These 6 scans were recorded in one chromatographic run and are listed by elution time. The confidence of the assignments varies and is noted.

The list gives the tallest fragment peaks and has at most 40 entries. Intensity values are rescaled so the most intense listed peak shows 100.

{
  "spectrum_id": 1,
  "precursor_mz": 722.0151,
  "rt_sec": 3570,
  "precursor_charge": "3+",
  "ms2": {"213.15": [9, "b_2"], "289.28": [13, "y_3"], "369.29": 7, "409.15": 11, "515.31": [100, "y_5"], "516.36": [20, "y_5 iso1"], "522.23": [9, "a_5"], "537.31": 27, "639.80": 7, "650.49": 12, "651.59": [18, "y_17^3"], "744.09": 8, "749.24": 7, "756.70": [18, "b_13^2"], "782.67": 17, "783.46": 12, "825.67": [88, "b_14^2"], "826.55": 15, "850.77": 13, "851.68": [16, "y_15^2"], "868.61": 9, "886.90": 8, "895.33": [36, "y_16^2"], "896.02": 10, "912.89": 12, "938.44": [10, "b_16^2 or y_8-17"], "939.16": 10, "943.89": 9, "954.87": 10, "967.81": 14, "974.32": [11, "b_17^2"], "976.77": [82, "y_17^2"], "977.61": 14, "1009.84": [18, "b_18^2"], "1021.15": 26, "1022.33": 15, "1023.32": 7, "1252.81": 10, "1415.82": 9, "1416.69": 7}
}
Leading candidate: VLYSSEAFPTNFRDPEAAK and a sodium ion in place of a proton (+21.982 Da), position not fixed by the fragments, tentative, 40%; anything else, tentative, 60%

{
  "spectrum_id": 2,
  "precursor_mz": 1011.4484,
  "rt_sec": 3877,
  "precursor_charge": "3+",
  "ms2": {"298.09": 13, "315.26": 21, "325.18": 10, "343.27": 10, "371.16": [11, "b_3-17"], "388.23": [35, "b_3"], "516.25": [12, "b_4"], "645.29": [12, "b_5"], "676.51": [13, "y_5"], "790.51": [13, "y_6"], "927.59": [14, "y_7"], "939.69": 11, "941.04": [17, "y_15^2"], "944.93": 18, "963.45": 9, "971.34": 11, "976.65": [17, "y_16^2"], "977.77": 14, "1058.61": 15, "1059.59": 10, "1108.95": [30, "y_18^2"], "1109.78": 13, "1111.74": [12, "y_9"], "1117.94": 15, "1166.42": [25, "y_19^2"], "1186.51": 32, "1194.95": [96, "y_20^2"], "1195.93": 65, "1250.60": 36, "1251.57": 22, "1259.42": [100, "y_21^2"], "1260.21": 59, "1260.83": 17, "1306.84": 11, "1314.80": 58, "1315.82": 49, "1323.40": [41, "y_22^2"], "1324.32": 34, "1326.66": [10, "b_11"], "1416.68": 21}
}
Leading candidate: NSWQEGDTYAC(pam)VVMHEALHNHYTQK, leaning, 75%; anything else, doubtful, 25%

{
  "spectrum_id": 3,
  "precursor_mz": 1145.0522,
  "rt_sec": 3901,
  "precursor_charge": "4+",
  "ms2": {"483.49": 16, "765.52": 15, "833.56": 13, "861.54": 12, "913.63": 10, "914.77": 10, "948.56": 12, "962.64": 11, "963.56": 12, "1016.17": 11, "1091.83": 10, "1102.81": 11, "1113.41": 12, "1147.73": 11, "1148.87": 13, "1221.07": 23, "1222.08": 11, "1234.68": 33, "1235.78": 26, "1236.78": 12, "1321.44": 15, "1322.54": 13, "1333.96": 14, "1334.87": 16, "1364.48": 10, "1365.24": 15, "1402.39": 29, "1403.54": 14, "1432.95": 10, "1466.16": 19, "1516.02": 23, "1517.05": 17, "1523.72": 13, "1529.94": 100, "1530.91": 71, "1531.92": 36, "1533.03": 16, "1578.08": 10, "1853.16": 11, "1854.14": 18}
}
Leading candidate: no peptide assigned

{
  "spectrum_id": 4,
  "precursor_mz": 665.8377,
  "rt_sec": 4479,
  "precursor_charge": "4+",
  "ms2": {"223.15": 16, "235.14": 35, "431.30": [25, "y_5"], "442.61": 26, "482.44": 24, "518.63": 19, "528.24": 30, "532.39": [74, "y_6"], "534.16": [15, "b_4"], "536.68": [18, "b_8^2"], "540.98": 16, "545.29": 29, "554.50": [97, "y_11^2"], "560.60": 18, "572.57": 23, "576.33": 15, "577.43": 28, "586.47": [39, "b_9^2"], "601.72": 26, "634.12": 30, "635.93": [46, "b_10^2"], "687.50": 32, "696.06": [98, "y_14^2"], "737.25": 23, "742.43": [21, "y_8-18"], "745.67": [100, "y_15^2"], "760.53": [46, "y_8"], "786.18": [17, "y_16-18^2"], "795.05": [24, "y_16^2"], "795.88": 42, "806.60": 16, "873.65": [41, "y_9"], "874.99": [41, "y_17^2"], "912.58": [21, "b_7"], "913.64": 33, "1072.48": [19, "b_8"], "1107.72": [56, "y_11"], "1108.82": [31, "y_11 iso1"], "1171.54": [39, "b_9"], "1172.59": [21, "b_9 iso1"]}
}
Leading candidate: TC(cam)EE(me)HQLC(cam)VVAVLPHILDTGAAGR, doubtful, 20%; TC(cam)E(me)EHQLC(cam)VVAVLPHILDTGAAGR, doubtful, 20%; anything else, tentative, 60%
Positional isomers that this scan does not fully resolve.

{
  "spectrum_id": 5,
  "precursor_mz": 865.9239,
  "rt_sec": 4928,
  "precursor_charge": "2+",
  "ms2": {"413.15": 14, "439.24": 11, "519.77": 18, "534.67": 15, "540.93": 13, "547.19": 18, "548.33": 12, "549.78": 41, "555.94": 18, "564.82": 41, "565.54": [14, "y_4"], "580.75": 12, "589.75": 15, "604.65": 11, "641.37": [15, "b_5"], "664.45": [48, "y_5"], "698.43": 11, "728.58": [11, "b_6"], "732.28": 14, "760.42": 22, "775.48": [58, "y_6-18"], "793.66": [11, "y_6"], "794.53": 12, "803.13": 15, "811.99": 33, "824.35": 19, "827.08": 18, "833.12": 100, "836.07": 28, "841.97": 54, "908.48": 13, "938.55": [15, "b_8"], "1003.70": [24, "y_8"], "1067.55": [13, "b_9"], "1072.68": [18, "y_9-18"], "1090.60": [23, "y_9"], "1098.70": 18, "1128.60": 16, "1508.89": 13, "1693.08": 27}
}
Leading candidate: INLFDSPLEVQYVR plus a calcium ion in place of two protons (+37.947 Da), site not determined, tentative, 40%; anything else, tentative, 60%

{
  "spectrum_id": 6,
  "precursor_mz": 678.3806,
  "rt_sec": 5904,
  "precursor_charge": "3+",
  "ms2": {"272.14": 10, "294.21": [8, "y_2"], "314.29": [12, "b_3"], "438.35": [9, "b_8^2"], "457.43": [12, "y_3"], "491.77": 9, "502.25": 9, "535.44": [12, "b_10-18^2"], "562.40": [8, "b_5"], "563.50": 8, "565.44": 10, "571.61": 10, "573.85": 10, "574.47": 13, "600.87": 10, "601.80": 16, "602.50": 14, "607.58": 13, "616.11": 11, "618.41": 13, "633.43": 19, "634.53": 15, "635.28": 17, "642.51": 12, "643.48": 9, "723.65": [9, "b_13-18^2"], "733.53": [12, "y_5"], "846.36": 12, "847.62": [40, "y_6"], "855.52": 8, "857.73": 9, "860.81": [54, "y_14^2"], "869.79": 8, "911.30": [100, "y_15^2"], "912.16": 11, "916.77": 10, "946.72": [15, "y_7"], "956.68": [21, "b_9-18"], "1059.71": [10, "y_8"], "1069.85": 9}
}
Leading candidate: VLTPETVLVLVNYIYFK plus a sodium ion in place of a proton (+21.982 Da), site not determined, fairly confident, 90%

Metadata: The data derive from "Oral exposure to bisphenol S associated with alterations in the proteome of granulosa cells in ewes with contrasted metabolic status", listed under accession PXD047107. Sample: Ovis aries. Sample details: strain: Ile-de-France; material: granulosa cells from preovulatory follicles; fraction: gel band 2. Cleavage enzyme: trypsin. The mass spectrometer used for acquisition was LTQ Orbitrap Velos. MS2 resolution: low (0.5 m/z tolerance).